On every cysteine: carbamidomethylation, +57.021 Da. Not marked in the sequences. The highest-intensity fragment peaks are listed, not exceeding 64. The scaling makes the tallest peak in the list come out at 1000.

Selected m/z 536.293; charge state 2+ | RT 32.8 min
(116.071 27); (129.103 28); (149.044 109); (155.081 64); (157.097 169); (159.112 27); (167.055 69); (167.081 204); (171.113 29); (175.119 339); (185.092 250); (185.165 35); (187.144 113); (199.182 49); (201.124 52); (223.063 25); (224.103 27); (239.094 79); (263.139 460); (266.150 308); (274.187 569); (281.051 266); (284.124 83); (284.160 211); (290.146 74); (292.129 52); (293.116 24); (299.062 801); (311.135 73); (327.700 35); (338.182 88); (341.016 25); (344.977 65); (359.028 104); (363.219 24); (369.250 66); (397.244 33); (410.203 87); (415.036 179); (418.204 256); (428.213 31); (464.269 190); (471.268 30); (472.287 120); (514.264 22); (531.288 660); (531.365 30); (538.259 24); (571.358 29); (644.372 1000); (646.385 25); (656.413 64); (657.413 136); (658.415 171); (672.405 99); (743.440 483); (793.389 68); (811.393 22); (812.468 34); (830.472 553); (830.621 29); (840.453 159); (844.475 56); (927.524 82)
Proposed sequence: GSPSVILQDR, very high
Molecular formula: C45H78N14O16 | Matched intensity: 53% | Protein match: Cyclic AMP-responsive element-binding protein 3 (CREB3, O43889) | Position in protein: 359-368 | Observed mass: 1070.571 Da | Order not shown by the fragments: G1-S2
Fragment assignments: 175.119 y1 +R | 290.146 y2 +D | 418.204 y3 +Q | 531.288 y4 +L | 644.372 y5 +I | 743.440 y6 +V | 830.472 y7 +S | 927.524 y8 +P | 464.269 y8++ | 428.213 b5 | 514.264 y4-NH3 | 363.219 y6-H2O++ | 812.468 y7-H2O | 224.103 b3-H2O | 311.135 b4-H2O | 410.203 b5-H2O | 157.097 SP-CO internal | 167.081 SP-H2O internal | 185.092 SP internal | 266.150 PSV-H2O internal | 284.160 PSV internal | 397.244 PSVI internal

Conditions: Sample: Homo sapiens. Fragmentation: HCD.